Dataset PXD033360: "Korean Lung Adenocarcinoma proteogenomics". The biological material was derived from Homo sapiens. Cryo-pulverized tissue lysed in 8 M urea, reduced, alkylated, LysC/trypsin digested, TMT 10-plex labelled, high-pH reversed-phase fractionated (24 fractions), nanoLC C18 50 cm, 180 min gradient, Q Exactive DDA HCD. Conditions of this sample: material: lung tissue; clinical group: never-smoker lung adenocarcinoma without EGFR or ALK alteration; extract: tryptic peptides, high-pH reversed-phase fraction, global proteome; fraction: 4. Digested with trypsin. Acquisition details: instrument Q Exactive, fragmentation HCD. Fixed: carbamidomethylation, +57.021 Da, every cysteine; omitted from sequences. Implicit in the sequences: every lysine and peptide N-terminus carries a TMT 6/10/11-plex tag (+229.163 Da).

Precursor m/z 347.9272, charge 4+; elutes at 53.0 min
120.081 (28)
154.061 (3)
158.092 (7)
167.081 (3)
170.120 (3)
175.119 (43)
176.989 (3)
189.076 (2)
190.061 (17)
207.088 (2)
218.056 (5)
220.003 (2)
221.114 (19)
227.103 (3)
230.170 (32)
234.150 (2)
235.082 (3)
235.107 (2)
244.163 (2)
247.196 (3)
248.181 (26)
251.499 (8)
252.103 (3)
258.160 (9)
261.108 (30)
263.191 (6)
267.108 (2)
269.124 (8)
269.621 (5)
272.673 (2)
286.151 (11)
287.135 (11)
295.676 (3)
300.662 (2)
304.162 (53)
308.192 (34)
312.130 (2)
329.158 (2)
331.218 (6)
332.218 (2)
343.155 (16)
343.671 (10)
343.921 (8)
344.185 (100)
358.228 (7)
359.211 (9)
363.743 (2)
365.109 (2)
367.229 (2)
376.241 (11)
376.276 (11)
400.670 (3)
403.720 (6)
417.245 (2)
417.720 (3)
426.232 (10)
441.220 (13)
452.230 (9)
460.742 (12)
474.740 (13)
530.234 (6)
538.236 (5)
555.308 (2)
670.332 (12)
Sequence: ERGDFNHER, probability 0.99
PTMs: only the fixed ones | Formula: C55[13C]4H90N19[15N]O19 | Theoretical neutral mass: 1387.6796 Da | Mass error: +0.1 ppm | Share of listed intensity explained: 62% | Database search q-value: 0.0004 | Organism: Homo sapiens | Neutral mass: 1387.680 Da | Order taken from the database: G3-D4
Identified fragments:
m/z 175.119: y1
m/z 304.162: y2
m/z 441.220: y3
m/z 221.114: y3++
m/z 359.211: b1
m/z 258.160: b2++
m/z 344.185: b4++
m/z 417.720: b5++
m/z 474.740: b6++
m/z 158.092: y1-NH3
m/z 286.151: y2-H2O
m/z 287.135: y2-NH3
m/z 538.236: y4-NH3
m/z 269.621: y4-NH3++
m/z 343.155: y5-NH3++
m/z 400.670: y6-NH3++
m/z 555.308: b3-NH3
m/z 670.332: b4-NH3
m/z 331.218: a1
m/z 343.671: p-NH3++++
m/z 267.108: int(HE)
m/z 329.158: int(RGD)
m/z 120.081: Imm-F
m/z 230.170: whole tag
m/z 343.921: p-NH3++++ isotope